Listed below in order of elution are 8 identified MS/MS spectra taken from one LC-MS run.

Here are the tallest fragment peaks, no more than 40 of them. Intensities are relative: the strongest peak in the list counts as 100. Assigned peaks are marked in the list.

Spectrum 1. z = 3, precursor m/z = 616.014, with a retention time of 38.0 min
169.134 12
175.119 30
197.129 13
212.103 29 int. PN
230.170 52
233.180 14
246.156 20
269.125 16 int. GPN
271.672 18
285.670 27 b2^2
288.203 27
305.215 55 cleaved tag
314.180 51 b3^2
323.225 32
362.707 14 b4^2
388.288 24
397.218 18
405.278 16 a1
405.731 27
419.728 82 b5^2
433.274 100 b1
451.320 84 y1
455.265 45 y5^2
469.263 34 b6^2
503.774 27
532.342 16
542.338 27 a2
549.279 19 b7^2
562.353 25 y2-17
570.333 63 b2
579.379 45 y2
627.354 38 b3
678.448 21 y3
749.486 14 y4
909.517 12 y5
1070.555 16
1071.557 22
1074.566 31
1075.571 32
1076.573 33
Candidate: (+304.21)-QHGPNVC(+57.02)AVQK(+304.21), 0.99
Bond coverage: 10 of 10
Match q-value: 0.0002

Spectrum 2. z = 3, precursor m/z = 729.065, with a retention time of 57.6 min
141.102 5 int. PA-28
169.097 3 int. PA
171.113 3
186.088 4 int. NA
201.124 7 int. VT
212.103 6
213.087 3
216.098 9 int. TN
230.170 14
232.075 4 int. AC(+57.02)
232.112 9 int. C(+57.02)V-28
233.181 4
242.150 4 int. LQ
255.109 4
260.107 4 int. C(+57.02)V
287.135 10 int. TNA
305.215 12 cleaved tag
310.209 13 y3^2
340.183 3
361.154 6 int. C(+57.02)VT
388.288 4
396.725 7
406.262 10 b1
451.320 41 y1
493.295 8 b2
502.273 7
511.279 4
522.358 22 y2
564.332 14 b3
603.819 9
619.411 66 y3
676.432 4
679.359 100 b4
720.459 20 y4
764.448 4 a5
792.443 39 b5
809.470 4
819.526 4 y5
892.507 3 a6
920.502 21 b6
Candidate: (+304.21)-TSADLQTNAC(+57.02)VTPAK(+304.21), 0.99
Bond coverage: 11 of 14
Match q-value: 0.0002

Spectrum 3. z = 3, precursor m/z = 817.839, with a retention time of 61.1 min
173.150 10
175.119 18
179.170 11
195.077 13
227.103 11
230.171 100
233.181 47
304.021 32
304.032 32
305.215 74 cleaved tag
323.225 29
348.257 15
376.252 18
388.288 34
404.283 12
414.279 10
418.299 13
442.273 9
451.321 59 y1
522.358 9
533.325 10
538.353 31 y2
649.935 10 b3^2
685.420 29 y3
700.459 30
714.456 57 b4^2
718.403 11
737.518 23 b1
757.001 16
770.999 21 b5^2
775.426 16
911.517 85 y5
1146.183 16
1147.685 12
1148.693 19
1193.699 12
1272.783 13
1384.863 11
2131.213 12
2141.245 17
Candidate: (+304.21)-K(+304.21)K(+304.21)EEIPEFSK(+304.21), 0.99
Bond coverage: 7 of 9
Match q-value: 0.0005

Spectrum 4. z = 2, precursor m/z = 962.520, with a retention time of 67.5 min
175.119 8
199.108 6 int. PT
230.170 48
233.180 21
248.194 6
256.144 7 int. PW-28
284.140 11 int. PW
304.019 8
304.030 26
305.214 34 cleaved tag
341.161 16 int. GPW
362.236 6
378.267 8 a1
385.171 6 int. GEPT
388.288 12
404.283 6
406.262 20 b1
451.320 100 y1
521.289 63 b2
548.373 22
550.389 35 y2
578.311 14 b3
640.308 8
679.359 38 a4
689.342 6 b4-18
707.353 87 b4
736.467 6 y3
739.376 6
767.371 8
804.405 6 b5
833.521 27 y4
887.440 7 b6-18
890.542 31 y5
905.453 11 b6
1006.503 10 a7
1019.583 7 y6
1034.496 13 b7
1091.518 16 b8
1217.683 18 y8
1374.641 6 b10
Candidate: (+304.21)-TDGEPTEGPWVK(+304.21), 0.99
Bond coverage: 11 of 11
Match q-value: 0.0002

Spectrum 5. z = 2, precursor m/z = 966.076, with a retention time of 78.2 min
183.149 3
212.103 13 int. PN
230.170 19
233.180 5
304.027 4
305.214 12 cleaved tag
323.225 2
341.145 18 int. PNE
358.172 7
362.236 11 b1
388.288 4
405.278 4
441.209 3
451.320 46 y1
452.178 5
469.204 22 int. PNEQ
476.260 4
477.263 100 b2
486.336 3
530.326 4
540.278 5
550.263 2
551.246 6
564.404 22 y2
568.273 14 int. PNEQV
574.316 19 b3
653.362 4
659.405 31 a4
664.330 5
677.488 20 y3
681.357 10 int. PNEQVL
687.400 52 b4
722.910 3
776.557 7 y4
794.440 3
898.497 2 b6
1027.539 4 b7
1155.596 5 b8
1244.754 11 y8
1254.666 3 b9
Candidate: (+304.21)-GDPIPNEQVLIK(+304.21), 0.99
Bond coverage: 10 of 11
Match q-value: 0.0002

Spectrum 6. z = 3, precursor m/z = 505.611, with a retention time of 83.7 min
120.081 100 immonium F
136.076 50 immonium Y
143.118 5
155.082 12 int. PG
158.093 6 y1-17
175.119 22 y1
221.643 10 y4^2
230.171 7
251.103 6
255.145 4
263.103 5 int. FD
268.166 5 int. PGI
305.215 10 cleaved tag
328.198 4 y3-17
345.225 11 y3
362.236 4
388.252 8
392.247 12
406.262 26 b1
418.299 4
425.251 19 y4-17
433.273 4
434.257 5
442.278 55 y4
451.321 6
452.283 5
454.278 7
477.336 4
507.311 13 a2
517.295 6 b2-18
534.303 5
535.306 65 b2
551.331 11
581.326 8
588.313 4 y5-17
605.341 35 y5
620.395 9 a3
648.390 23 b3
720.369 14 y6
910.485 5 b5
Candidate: (+304.21)-TELFDYPGIR, 0.99
Bond coverage: 8 of 9
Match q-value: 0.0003

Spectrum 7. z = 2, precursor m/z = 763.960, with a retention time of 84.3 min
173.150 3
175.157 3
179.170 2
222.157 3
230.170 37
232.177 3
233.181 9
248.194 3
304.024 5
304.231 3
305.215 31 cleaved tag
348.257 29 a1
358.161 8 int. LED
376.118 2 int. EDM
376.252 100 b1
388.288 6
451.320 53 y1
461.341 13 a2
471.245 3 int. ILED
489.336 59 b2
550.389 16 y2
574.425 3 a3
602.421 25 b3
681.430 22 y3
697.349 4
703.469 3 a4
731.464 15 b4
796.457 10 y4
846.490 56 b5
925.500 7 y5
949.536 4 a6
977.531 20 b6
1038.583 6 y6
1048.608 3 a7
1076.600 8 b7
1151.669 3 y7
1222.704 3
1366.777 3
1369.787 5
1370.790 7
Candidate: (+304.21)-AILEDMVK(+304.21), 0.99
Bond coverage: 7 of 7
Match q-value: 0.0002

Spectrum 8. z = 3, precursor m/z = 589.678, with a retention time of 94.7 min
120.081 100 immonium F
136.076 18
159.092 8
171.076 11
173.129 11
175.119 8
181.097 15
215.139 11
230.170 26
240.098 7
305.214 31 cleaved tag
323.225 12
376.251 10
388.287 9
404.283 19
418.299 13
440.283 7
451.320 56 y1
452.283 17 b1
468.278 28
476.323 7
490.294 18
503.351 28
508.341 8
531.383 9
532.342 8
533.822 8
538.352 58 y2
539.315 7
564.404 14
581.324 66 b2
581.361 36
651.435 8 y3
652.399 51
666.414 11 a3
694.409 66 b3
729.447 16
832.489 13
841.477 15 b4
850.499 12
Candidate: (+304.21)-FEIFSTSISK(+304.21), 0.99
Bond coverage: 7 of 9
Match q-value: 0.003

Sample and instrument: The sample was sourced from Rattus norvegicus. Conditions of this sample: strain: Wistar (RjHan:WI), male; material: liver; fraction: 1. Protein cleavage by trypsin. Instrument: Q Exactive HF (fragmentation by HCD).